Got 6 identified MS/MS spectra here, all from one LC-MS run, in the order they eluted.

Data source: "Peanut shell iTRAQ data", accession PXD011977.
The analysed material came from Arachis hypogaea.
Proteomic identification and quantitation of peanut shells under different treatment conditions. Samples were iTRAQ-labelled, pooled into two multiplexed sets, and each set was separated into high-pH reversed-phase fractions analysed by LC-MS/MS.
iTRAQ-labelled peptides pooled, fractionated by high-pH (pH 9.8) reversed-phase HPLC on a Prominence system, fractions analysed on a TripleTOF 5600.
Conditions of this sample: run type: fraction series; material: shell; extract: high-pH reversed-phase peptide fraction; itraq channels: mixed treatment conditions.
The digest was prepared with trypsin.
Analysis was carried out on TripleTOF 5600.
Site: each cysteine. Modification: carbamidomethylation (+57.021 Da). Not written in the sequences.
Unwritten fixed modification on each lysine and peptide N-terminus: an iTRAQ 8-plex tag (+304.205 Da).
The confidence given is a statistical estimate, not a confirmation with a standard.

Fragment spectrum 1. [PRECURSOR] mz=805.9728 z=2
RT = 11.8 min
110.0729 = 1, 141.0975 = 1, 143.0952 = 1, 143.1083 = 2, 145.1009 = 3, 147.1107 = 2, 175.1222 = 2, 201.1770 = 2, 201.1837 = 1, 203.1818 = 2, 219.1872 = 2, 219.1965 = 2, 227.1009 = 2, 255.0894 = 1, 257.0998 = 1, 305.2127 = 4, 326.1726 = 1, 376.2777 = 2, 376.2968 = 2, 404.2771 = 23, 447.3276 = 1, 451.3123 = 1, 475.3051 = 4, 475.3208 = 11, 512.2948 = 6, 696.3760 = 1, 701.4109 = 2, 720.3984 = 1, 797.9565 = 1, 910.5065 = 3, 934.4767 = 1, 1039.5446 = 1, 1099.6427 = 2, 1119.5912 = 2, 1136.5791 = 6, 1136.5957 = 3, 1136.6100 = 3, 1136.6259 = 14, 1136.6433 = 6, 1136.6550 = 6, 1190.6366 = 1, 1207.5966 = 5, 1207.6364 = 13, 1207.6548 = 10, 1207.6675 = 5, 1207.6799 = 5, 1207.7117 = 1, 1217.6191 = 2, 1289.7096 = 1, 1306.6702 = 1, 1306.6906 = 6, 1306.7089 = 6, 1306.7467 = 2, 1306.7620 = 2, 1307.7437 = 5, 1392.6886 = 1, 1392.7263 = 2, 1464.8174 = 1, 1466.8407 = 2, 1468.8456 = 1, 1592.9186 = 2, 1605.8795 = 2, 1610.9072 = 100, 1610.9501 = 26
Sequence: VAPEVVAEHTVR
Confidence in the match: 99%
Other contenders: none in contention
Modifications: only the fixed ones
Elemental formula: C64[13C]7H119N20[15N]O21
Fragment ions:
mz,ion
110.07,H immonium
175.12,y1
305.21,tag ion
326.17,internal PEV
404.28,b1
447.33,a2
475.32,b2
512.29,y4
701.41,b4
910.51,y8
1039.54,y9
1099.64,b8
1119.59,y10-NH3
1136.61,y10
1190.64,y11-NH3
1207.64,y11
1610.91,prec

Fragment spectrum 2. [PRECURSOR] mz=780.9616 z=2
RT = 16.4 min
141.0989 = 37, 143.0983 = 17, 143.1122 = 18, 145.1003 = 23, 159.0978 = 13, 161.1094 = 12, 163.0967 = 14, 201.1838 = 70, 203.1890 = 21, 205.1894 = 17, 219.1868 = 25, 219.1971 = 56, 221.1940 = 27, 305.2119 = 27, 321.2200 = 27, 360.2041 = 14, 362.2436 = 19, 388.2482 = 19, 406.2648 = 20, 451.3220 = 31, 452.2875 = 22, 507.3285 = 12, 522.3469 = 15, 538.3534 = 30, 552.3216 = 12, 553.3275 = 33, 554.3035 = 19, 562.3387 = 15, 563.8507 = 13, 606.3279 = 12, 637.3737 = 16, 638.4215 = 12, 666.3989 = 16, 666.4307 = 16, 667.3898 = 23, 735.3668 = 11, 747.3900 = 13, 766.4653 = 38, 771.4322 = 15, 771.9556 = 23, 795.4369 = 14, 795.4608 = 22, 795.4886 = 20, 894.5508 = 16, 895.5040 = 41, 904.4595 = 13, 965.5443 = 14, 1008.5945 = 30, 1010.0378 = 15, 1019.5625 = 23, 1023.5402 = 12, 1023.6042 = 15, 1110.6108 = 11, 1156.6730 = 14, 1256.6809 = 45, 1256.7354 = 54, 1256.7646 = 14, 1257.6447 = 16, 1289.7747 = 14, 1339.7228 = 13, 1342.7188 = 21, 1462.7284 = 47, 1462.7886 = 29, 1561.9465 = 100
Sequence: TFIEVESK
Confidence in the match: 99%
Other contenders: none in contention
Modifications: only the fixed ones
Elemental formula: C57[13C]14H117N15[15N]2O21
Fragment ions:
mz,ion
305.21,tag ion
406.26,b1
451.32,y1
538.35,y2
553.33,b2
638.42,a3
667.39,y3
766.47,y4
771.96,prec-H2O++
795.46,b4
895.50,y5
1008.59,y6
1110.61,b7

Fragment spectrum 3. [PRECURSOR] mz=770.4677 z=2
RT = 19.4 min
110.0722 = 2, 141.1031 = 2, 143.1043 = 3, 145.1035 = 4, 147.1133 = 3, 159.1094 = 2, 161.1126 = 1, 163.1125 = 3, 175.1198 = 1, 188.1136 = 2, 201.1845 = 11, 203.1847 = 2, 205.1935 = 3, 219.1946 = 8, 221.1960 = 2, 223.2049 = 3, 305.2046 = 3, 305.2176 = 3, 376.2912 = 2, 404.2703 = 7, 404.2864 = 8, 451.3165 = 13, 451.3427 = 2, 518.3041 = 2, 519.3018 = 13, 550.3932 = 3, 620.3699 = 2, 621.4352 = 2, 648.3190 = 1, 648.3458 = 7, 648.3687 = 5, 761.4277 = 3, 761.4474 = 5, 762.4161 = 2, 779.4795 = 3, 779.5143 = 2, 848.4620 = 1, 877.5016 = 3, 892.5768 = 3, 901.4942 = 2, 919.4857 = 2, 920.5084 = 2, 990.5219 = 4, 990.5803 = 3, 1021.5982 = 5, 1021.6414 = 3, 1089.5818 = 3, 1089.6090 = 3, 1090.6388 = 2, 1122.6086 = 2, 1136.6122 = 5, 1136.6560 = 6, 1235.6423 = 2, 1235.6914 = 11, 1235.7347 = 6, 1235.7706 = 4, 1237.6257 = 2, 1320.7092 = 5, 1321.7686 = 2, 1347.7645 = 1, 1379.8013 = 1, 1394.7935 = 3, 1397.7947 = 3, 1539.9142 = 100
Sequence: VDEISAAVK
Confidence in the match: 99%
Other contenders: none in contention
Modifications: only the fixed ones
Elemental formula: C54[13C]14H118N16[15N]2O21
Fragment ions:
mz,ion
376.29,a1
404.29,b1
451.32,y1
519.30,b2
550.39,y2
621.44,y3
648.35,b3
761.43,b4
761.45,prec-H2O++
779.48,y5
848.46,b5
892.58,y6
901.49,b6-H2O
919.49,b6
990.52,b7
1089.61,b8
1136.66,y8
1539.91,prec

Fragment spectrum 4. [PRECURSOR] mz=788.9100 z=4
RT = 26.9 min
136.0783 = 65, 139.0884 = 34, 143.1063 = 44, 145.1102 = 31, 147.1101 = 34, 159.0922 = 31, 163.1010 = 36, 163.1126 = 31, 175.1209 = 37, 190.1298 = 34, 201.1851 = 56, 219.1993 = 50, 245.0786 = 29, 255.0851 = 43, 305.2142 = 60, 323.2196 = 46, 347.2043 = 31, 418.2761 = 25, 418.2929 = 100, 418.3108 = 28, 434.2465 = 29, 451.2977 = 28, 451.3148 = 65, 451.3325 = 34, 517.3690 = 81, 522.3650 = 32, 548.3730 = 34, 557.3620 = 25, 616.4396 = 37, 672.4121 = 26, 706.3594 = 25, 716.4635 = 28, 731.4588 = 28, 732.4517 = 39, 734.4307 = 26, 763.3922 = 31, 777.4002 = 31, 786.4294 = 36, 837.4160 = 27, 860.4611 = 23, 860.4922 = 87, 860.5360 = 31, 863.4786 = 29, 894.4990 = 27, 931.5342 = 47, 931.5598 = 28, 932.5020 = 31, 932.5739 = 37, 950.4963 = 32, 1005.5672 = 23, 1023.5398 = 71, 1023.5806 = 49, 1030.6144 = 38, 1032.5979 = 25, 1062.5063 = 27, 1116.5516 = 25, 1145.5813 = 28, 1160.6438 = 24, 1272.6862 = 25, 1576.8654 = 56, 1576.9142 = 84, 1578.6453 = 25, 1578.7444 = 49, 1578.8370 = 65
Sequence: LVVDEAVNDDNSVVSMHPDTMEK
Confidence in the match: 90%
Other contenders: none in contention
Modifications: only the fixed ones
Elemental formula: C119[13C]14H218N34[15N]2O47S2
Fragment ions:
mz,ion
347.20,y3-H2O++
418.29,b1
451.31,y1
517.37,b2
616.44,b3
731.46,b4
860.49,b5
931.53,b6
1030.61,b7

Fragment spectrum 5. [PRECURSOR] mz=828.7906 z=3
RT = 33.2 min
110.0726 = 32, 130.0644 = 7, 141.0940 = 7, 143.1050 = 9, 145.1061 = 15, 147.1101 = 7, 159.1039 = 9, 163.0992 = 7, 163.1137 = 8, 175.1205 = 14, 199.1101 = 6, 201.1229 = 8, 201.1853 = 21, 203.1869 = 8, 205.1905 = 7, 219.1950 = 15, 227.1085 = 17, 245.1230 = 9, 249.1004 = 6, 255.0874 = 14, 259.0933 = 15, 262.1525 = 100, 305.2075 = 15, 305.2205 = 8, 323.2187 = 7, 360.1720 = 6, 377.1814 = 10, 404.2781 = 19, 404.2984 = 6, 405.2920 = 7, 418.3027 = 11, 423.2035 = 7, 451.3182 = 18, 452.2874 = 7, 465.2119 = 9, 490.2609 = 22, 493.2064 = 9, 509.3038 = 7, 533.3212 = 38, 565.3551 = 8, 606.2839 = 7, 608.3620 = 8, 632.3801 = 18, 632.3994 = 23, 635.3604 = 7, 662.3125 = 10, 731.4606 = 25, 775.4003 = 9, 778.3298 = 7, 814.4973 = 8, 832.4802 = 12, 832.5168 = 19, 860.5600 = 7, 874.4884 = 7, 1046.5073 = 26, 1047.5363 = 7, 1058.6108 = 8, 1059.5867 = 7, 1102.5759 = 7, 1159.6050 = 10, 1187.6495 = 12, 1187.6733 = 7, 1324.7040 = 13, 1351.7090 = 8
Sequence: GFVTGSTDTSLWTVYNK
Confidence in the match: 90%
Other contenders: none in contention
Modifications: only the fixed ones
Elemental formula: C99[13C]14H174N26[15N]2O34
Fragment ions:
mz,ion
451.32,y1
509.30,b2
565.36,y2
608.36,b3

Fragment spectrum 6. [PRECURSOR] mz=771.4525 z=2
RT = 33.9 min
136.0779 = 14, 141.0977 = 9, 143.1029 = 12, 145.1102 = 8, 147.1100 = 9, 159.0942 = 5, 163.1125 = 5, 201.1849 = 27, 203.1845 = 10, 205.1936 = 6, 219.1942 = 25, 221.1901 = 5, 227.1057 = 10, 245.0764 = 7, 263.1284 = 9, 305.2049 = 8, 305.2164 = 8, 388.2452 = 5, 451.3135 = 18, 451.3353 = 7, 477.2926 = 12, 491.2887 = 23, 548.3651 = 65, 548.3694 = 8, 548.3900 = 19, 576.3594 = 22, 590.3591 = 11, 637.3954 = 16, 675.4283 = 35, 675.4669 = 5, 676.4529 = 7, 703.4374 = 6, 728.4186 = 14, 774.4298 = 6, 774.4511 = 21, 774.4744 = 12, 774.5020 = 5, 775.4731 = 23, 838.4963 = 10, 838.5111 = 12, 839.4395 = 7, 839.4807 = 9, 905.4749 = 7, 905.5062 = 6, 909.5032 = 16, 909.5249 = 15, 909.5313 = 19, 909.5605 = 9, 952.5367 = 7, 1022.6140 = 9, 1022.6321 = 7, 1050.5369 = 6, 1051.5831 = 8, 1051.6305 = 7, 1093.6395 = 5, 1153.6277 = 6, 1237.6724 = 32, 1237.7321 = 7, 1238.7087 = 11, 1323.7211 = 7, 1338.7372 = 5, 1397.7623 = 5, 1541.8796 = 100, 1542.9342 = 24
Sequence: WVLSDWK
Confidence in the match: 90%
Other contenders: none in contention
Modifications: only the fixed ones
Elemental formula: C60[13C]14H112N16[15N]2O17
Fragment ions:
mz,ion
159.09,W immonium
451.31,y1
491.29,b1
590.36,b2
637.40,y2
703.44,b3
905.51,b5
952.54,y5
1541.88,prec
Likely also present: TAVVYALADEAEPEPK/3 at m/z 771.10, with b2 477.29, y2 548.37, b3 576.36, b4 675.43, b5 838.50, b6 909.53, b7 1022.61